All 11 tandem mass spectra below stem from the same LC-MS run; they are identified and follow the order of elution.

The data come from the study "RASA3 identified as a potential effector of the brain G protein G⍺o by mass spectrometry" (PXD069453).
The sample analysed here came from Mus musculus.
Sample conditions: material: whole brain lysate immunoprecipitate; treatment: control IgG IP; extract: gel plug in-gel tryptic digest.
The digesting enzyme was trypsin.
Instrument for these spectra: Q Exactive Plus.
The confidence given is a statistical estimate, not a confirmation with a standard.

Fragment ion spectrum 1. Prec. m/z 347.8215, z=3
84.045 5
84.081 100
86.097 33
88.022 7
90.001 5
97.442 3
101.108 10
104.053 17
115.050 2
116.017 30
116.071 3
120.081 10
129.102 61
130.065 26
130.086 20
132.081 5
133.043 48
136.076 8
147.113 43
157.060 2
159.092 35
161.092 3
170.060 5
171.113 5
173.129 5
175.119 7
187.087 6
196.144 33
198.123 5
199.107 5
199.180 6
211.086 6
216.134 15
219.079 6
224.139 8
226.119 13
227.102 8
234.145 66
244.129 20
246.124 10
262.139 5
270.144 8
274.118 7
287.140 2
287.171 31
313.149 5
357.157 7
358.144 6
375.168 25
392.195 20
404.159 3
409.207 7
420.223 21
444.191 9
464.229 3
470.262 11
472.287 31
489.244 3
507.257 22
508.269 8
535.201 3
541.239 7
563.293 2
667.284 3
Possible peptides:
#1 KDMC(cam)SWSK (99%)
Marked peaks: imm(K-NH3) (84.081); a1 (101.108); imm(M) (104.053); y1-H2O (129.102); y1-NH3 (130.086); imm(C(cam)) (133.043); y1 (147.113); imm(W) (159.092); a2 (216.134); b2-H2O (226.119); b2-NH3 (227.102); y2 (234.145); b2 (244.129); b3-H2O (357.157); b3-NH3 (358.144); b3 (375.168); y3 (420.223); y4-H2O (489.244); y4 (507.257); b4 (535.201); y5 (667.284)

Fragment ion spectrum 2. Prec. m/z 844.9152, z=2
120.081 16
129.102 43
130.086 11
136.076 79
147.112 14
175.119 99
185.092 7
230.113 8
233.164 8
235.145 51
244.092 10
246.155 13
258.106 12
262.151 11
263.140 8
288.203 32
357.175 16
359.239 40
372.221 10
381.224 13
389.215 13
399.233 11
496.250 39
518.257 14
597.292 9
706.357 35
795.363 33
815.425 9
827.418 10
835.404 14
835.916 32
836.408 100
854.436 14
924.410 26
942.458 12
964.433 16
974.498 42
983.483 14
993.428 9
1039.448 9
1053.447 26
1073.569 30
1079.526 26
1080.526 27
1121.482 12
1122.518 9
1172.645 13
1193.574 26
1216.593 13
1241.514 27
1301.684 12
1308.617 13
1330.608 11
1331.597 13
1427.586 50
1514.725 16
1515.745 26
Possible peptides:
#1 (pyro)-QLRDTKEEMSELAR (99%)
Marked peaks: y1 (175.119); y2 (246.155); y3 (359.239); b3 (381.224); b4 (496.250); b5 (597.292); y6 (706.357); y7 (835.404); precursor-H2O(2+) (835.916); precursor-NH3(2+) (836.408); b7 (854.436); y8 (964.433); b8 (983.483); y10 (1193.574); y11 (1308.617); b11 (1330.608); b13 (1514.725)

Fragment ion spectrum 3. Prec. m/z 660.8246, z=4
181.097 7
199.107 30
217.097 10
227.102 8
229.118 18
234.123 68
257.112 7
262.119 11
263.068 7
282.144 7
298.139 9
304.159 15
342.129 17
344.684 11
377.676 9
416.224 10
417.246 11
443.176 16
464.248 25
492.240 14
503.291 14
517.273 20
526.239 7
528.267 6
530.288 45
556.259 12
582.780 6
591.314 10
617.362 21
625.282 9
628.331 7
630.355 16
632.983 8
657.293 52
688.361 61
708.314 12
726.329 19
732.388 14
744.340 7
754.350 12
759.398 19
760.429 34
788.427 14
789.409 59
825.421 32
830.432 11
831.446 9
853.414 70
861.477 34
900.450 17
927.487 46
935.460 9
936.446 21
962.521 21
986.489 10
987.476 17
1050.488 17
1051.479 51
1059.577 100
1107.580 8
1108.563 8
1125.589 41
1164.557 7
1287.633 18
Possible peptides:
#1 TPEDISTPPEGTKPC(cam)LQTPVTSER (90%)
Marked peaks: b2-H2O (181.097); b2 (199.107); y2 (304.159); internal PED (342.129); y6(2+) (344.684); b4 (443.176); y4 (492.240); a5 (528.267); b5 (556.259); y5 (591.314); b6-H2O (625.282); y17(3+) (632.983); y6 (688.361); b7-H2O (726.329); b7 (744.340); y7 (789.409); b16-H2O(2+) (853.414); y16(2+) (900.450); y11 (1287.633)
Probable co-eluting peptide: RAGEQDPVPTPAELTSPGR, charge 3, m/z 660.00; its peaks: y4 (416.224); y5 (517.273); y6 (630.355); b6 (657.293); b7 (754.350); y7 (759.398); y8 (830.432); y9 (927.487); y11 (1125.589)

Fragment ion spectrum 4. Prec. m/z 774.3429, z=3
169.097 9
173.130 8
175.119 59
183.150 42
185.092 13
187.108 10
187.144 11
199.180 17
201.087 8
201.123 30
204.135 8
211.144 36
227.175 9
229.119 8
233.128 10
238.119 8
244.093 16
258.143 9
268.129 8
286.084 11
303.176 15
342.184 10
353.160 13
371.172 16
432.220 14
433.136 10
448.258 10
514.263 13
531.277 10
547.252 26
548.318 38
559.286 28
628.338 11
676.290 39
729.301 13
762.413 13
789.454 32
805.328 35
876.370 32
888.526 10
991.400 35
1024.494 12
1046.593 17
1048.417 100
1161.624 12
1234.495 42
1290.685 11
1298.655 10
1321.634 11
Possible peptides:
#1 GTPLYGQPSWWGDAEEDEQR (99%)
Marked peaks: y1 (175.119); internal PL-CO (183.150); internal PS (185.092); internal AE (201.087); internal PL (211.144); b3-H2O (238.119); internal GDA (244.093); y2 (303.176); internal PSW-H2O (353.160); internal PSW (371.172); y3 (432.220); b5-H2O (514.263); y4 (547.252); internal PLYGQ (559.286); y5 (676.290); internal PSWWGD (729.301); y6 (805.328); y7 (876.370); y8 (991.400); y9 (1048.417); y10 (1234.495)

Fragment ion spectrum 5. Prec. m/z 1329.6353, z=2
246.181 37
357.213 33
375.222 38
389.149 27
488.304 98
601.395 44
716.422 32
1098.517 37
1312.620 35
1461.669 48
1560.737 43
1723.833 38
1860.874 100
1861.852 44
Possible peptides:
#1 EGLGVNEVHYVDNQDC(cam)IDLIEVK (90%)
Marked peaks: y2 (246.181); y3-H2O (357.213); y3 (375.222); internal DC(cam)I (389.149); y4 (488.304); y5 (601.395); y6 (716.422); b10 (1098.517); b12 (1312.620); y12 (1461.669); y13 (1560.737); y14 (1723.833); y15 (1860.874)

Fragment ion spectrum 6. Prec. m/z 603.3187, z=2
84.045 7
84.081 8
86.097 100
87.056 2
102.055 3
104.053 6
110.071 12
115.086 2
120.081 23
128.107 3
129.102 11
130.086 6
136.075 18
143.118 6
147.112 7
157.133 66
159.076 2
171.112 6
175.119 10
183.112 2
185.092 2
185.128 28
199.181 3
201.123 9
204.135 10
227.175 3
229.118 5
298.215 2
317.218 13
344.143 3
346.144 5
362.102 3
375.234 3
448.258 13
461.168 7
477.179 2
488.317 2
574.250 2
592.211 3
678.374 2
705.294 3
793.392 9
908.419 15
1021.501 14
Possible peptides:
#1 AILDDMVMLGK (99%)
Marked peaks: imm(K-NH3) (84.081); imm(L/I) (86.097); imm(M) (104.053); y1-H2O (129.102); y1-NH3 (130.086); internal LG-CO (143.118); y1 (147.112); a2 (157.133); internal LG (171.112); b2 (185.128); internal IL-CO (199.181); internal LD-CO (201.123); y2 (204.135); internal IL (227.175); internal LD (229.118); b3 (298.215); y3 (317.218); internal LDD (344.143); internal DMV (346.144); internal DDM (362.102); y4 (448.258); internal DDMV (461.168); y6 (678.374); y7 (793.392); y8 (908.419); y9 (1021.501)

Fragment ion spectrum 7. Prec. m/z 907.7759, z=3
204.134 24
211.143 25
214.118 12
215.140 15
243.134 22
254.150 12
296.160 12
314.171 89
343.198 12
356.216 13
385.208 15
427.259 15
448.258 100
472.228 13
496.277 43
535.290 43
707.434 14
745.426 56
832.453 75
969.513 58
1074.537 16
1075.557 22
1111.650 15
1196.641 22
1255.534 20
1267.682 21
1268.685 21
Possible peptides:
#1 ALELASLGC(cam)SSDSYANIHSPISPFGK (90%)
Marked peaks: y2 (204.134); internal PI (211.143); internal LE-CO (215.140); internal LE (243.134); b3-H2O (296.160); b3 (314.171); internal LEL (356.216); internal SPIS (385.208); b4 (427.259); y4 (448.258); y5 (535.290); y7 (745.426); y8 (832.453); y9 (969.513); y11 (1196.641); y12 (1267.682); y12 iso1 (1268.685)

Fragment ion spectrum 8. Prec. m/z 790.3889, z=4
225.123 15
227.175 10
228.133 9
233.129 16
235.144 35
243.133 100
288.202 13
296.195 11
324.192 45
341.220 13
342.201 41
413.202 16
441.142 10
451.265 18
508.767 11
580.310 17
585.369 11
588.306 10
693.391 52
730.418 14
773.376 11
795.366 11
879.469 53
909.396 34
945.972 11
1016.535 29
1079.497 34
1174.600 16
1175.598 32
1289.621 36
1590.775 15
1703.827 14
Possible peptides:
#1 EIVYPSIDESHWLSNVDGTHWLEYIR (90%)
Marked peaks: b2-H2O (225.123); b2 (243.133); y2 (288.202); b3-H2O (324.192); b3 (342.201); internal PSID (413.202); y3 (451.265); y7(2+) (508.767); y4 (580.310); y5 (693.391); y6 (879.469); y7 (1016.535); y9 (1174.600); y10 (1289.621)

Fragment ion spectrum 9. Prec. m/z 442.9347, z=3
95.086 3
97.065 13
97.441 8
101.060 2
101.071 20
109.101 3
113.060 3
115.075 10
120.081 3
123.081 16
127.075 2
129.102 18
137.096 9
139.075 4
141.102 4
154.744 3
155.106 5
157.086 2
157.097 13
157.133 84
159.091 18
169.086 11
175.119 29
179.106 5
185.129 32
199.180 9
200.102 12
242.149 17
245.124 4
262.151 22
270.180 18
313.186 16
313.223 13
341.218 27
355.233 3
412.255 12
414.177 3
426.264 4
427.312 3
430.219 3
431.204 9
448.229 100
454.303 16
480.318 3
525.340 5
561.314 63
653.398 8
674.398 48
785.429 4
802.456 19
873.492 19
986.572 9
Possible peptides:
#1 ALGVLAQLIWSR (99%)
Marked peaks: imm(Q) (101.071); internal GV-CO (129.102); internal GV (157.097); a2 (157.133); imm(W) (159.091); y1 (175.119); b2 (185.129); internal AQ (200.102); b3 (242.149); y2-NH3 (245.124); y2 (262.151); internal LGV (270.180); internal LAQ (313.186); a4 (313.223); b4 (341.218); internal QLI (355.233); internal VLAQ (412.255); y3-H2O (430.219); y3-NH3 (431.204); y3 (448.229); b5 (454.303); b6 (525.340); y4 (561.314); b7 (653.398); y5 (674.398); y6-NH3 (785.429); y6 (802.456); y7 (873.492); y8 (986.572)

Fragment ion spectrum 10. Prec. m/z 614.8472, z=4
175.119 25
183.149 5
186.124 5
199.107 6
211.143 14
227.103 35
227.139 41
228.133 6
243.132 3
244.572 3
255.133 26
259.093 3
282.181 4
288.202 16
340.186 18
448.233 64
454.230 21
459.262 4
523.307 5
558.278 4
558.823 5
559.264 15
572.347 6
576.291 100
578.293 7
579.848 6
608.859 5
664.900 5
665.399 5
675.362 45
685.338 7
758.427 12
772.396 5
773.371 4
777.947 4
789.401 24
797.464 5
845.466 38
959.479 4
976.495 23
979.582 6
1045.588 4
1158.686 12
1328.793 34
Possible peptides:
#1 GLPLKEVLEHVIPELNVQC(cam)LR (99%)
Marked peaks: y1 (175.119); internal LP-CO (183.149); internal PE-CO (199.107); internal LP (211.143); internal PE (227.103); internal LN (228.133); internal LE (243.132); y2 (288.202); internal IPE (340.186); y3 (448.233); internal PELN (454.230); y4-H2O (558.278); b10(2+) (558.823); y4-NH3 (559.264); y4 (576.291); b12(2+) (664.900); b12(2+) iso1 (665.399); y5 (675.362); b14(2+) (777.947); y6 (789.401); b9 (979.582); b12 (1328.793)

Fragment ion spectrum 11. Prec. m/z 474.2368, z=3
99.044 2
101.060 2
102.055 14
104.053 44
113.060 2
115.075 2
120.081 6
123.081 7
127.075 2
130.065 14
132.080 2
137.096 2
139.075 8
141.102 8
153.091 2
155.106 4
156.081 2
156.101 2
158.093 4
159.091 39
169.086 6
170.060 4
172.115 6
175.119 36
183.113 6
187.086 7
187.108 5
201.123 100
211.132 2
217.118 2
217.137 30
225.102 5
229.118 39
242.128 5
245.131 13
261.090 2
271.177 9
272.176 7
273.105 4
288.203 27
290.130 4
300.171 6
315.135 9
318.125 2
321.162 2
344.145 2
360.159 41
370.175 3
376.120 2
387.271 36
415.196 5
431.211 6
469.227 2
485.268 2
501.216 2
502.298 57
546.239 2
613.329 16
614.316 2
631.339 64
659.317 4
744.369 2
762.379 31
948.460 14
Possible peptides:
#1 DLMLWMEDVIR (99%)
Marked peaks: imm(E) (102.055); imm(M) (104.053); y1-NH3 (158.093); imm(W) (159.091); y1 (175.119); a2 (201.123); internal LM-CO (217.137); b2 (229.118); internal LM (245.131); internal ME (261.090); y2-NH3 (271.177); internal LW-CO (272.176); y2 (288.203); internal WM-CO (290.130); internal LW (300.171); internal WM (318.125); internal EDV (344.145); b3 (360.159); internal MED (376.120); y3 (387.271); internal MLW (431.211); y4-NH3 (485.268); y4 (502.298); y5-H2O (613.329); y5-NH3 (614.316); y5 (631.339); b5 (659.317); y6-H2O (744.369); y6 (762.379); y7 (948.460)